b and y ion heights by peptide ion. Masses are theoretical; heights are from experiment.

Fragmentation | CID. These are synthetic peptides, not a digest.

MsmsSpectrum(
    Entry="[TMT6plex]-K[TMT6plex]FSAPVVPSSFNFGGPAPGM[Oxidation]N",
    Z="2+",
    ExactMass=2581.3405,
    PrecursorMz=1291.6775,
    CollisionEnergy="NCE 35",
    peaks={1187.755: (100.0, "b7"), 1075.096: (41.0, "b17²⁺"), 1395.600: (29.0, "y14"), 1088.687: (28.0, "b6"), 892.566: (24.0, "b4"), 962.540: (10.0, "b14²⁺"), 1867.052: (10.0, "b13"), 434.170: (9.0, "y4"), 1225.651: (9.0, "b20²⁺"), 1981.095: (7.0, "b15"), 821.529: (6.0, "b3"), 1152.133: (6.0, "b19²⁺"), 1719.983: (6.0, "b12"), 1924.073: (6.0, "b14"), 587.428: (5.0, "b1"), 934.030: (5.0, "b13²⁺"), 1494.668: (5.0, "y15"), 1605.940: (5.0, "b11"), 991.051: (4.0, "b15²⁺"), 1371.840: (4.0, "b9"), 1690.789: (4.0, "y17"), 602.260: (3.0, "y6"), 716.303: (3.0, "y8"), 734.497: (3.0, "b2"), 803.474: (3.0, "b11²⁺"), 860.495: (3.0, "b12²⁺"), 863.372: (3.0, "y9"), 1039.577: (3.0, "b16²⁺"), 1458.872: (3.0, "b10"), 659.282: (2.0, "y7"), 977.415: (2.0, "y10"), 1124.483: (2.0, "y11"), 989.618: (1.0, "b5"), 1211.515: (1.0, "y12")}
)

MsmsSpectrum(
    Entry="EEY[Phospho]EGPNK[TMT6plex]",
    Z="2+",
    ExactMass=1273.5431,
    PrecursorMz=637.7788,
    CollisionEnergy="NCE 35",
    peaks={587.371: (100.0, "y3"), 644.393: (75.0, "y4"), 376.276: (54.0, "y1"), 773.435: (40.0, "y5"), 508.736: (28.0, "y6²⁺"), 573.258: (14.0, "y7²⁺"), 502.122: (11.0, "b3"), 490.319: (10.0, "y2"), 899.282: (10.0, "b7"), 688.186: (8.0, "b5"), 1016.465: (5.0, "y6"), 387.221: (4.0, "y5²⁺"), 322.700: (3.0, "y4²⁺"), 785.239: (2.0, "b6"), 259.092: (1.0, "b2"), 1145.508: (1.0, "y7")}
)

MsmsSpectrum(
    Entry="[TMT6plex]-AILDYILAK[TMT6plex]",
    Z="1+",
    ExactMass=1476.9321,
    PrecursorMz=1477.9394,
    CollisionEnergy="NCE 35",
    peaks={1031.634: (100.0, "b7"), 918.550: (96.0, "b6"), 642.402: (83.0, "b4"), 1102.671: (74.0, "b8"), 836.544: (71.0, "y5"), 805.466: (70.0, "b5"), 560.397: (21.0, "y3"), 951.571: (15.0, "y6"), 1064.655: (15.0, "y7"), 1177.739: (15.0, "y8"), 673.481: (10.0, "y4"), 447.313: (9.0, "y2"), 527.375: (7.0, "b3"), 414.291: (2.0, "b2")}
)

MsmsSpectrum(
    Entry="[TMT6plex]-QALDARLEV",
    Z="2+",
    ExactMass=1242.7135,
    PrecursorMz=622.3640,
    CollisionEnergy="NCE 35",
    peaks={587.351: (100.0, "y5"), 657.377: (100.0, "b4"), 563.825: (11.0, "b8²⁺"), 442.761: (9.0, "b6²⁺"), 358.229: (6.0, "b1"), 429.266: (6.0, "b2"), 499.303: (6.0, "b7²⁺"), 542.350: (6.0, "b3"), 886.499: (6.0, "y8"), 702.378: (2.0, "y6"), 728.414: (2.0, "b5"), 815.462: (2.0, "y7")}
)

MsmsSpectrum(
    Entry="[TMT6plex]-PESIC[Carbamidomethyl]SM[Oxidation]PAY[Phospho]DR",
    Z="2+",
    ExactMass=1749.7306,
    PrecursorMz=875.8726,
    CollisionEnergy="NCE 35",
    peaks={701.265: (100.0, "y5"), 1050.480: (68.0, "b7"), 456.266: (47.0, "b2"), 656.382: (44.0, "b4"), 816.412: (43.0, "b5"), 543.298: (34.0, "b3"), 1576.626: (31.0, "b11"), 1295.480: (27.0, "y10"), 903.444: (25.0, "b6"), 848.301: (23.0, "y6"), 935.333: (17.0, "y7"), 1095.364: (13.0, "y8"), 533.176: (12.0, "y3"), 1218.570: (11.0, "b9"), 604.213: (10.0, "y4"), 1208.448: (10.0, "y9"), 1461.599: (7.0, "b10"), 290.146: (4.0, "y2"), 604.727: (4.0, "y9²⁺"), 327.223: (2.0, "b1"), 548.185: (2.0, "y8²⁺"), 712.765: (2.0, "y11²⁺"), 1424.522: (2.0, "y11"), 424.654: (1.0, "y6²⁺"), 648.243: (1.0, "y10²⁺")}
)

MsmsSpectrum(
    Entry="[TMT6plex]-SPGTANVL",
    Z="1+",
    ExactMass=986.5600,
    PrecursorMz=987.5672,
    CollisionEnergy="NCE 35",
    peaks={671.372: (100.0, "y7"), 856.473: (93.0, "b7"), 757.404: (49.0, "b6"), 643.361: (19.0, "b5"), 572.324: (13.0, "b4"), 317.202: (8.0, "b1"), 471.276: (4.0, "b3")}
)

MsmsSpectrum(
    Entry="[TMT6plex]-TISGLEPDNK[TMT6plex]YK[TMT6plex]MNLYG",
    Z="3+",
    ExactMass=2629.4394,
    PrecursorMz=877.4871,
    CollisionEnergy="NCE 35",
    peaks={794.950: (100.0, "y9²⁺"), 900.990: (77.0, "y11²⁺"), 1042.562: (63.0, "b8"), 830.482: (61.0, "b6"), 852.463: (41.0, "y10²⁺"), 965.511: (28.0, "y12²⁺"), 1094.080: (26.0, "y15²⁺"), 597.270: (25.0, "y5"), 757.435: (23.0, "b10²⁺"), 701.440: (21.0, "b5"), 1150.622: (17.0, "y16²⁺"), 1050.564: (14.0, "y14²⁺"), 1117.591: (13.0, "y7"), 444.302: (10.0, "b2"), 588.355: (10.0, "b4"), 331.218: (9.0, "b1"), 954.528: (9.0, "y6"), 531.334: (7.0, "b3"), 737.928: (5.0, "y8²⁺"), 838.967: (5.0, "b11²⁺"), 1022.053: (5.0, "y13²⁺"), 1196.679: (5.0, "b15²⁺"), 559.299: (4.0, "y7²⁺"), 1017.596: (4.0, "b12²⁺"), 1140.137: (4.0, "b14²⁺"), 1800.972: (3.0, "y11"), 1083.116: (2.0, "b13²⁺"), 1156.605: (2.0, "b9"), 1588.892: (2.0, "y9"), 927.535: (1.0, "b7")}
)

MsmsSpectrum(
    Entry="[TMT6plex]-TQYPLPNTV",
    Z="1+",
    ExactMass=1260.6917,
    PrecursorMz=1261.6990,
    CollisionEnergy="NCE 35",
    peaks={832.477: (100.0, "b5"), 622.340: (62.0, "b3"), 1043.572: (18.0, "b7"), 459.276: (16.0, "b2"), 1144.620: (16.0, "b8"), 719.393: (13.0, "b4"), 640.366: (11.0, "y6"), 803.430: (10.0, "y7"), 430.230: (6.0, "y4"), 931.488: (3.0, "y8"), 929.529: (1.0, "b6")}
)

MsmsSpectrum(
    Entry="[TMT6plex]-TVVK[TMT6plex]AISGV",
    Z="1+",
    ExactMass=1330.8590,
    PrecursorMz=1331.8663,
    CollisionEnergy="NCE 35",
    peaks={1070.734: (100.0, "b6"), 957.650: (94.0, "b5"), 886.613: (68.0, "b4"), 1157.766: (50.0, "b7"), 1214.787: (26.0, "b8"), 803.519: (13.0, "y6"), 902.587: (11.0, "y7"), 1001.656: (9.0, "y8"), 529.355: (7.0, "b3"), 430.286: (4.0, "b2")}
)

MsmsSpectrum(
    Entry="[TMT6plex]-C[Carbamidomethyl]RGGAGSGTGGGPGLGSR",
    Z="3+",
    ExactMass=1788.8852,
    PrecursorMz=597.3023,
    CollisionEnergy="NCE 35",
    peaks={679.825: (100.0, "b14²⁺"), 757.395: (65.5, "y9"), 736.367: (52.4, "b15²⁺"), 586.331: (47.6, "y6"), 574.277: (42.8, "b11²⁺"), 764.878: (42.8, "b16²⁺"), 700.374: (38.1, "y8"), 517.256: (36.9, "b9²⁺"), 643.352: (35.7, "y7"), 808.394: (35.7, "b17²⁺"), 858.443: (28.6, "y10"), 546.302: (26.2, "b2"), 915.464: (23.8, "y11"), 466.732: (19.0, "b8²⁺"), 489.278: (17.9, "y5"), 603.323: (17.9, "b3"), 293.669: (16.7, "y6²⁺"), 319.172: (16.7, "y3"), 438.221: (11.9, "b7²⁺"), 432.257: (10.7, "y4"), 565.781: (10.7, "y14²⁺"), 273.655: (7.1, "b2²⁺"), 302.165: (7.1, "b3²⁺"), 322.180: (6.0, "y7²⁺"), 429.725: (6.0, "y10²⁺"), 501.752: (6.0, "y12²⁺"), 651.315: (6.0, "b13²⁺"), 394.705: (4.8, "b6²⁺"), 731.382: (4.8, "b5"), 788.404: (4.8, "b6"), 875.435: (4.8, "b7"), 932.457: (4.8, "b8"), 1059.518: (4.8, "y13"), 1187.576: (4.8, "y15"), 1244.598: (4.8, "y16"), 175.119: (3.6, "y1"), 262.151: (3.6, "y2"), 366.195: (3.6, "b5²⁺"), 390.201: (3.6, "b1"), 458.236: (3.6, "y11²⁺"), 530.263: (3.6, "y13²⁺"), 660.345: (3.6, "b4"), 1002.496: (3.6, "y12"), 1204.569: (3.6, "b12"), 245.143: (2.4, "y5²⁺"), 330.676: (2.4, "b4²⁺"), 1033.505: (2.4, "b9"), 1147.548: (2.4, "b11"), 379.201: (1.2, "y9²⁺"), 1130.555: (1.2, "y14")}
)

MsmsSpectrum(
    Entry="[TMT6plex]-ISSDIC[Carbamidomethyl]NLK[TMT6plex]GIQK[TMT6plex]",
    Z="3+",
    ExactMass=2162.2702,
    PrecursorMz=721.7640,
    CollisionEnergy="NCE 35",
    peaks={766.473: (100.0, "y9²⁺"), 911.019: (74.7, "y12²⁺"), 632.345: (62.6, "b4"), 745.429: (50.6, "b5"), 674.440: (38.5, "y4"), 830.479: (28.9, "b11²⁺"), 894.508: (27.7, "b12²⁺"), 773.937: (24.1, "b10²⁺"), 504.334: (20.5, "y2"), 709.931: (18.1, "y8²⁺"), 516.352: (15.7, "y5²⁺"), 867.503: (15.7, "y11²⁺"), 376.276: (14.5, "y1"), 572.895: (14.5, "y6²⁺"), 343.254: (10.8, "b1"), 629.916: (10.8, "y7²⁺"), 1019.503: (9.6, "b7"), 1031.698: (9.6, "y5"), 823.987: (8.4, "y10²⁺"), 1132.587: (7.2, "b8"), 617.418: (6.0, "y3"), 905.460: (6.0, "b6"), 430.286: (4.8, "b2"), 517.318: (4.8, "b3"), 1144.782: (2.4, "y6"), 1258.825: (1.2, "y7")}
)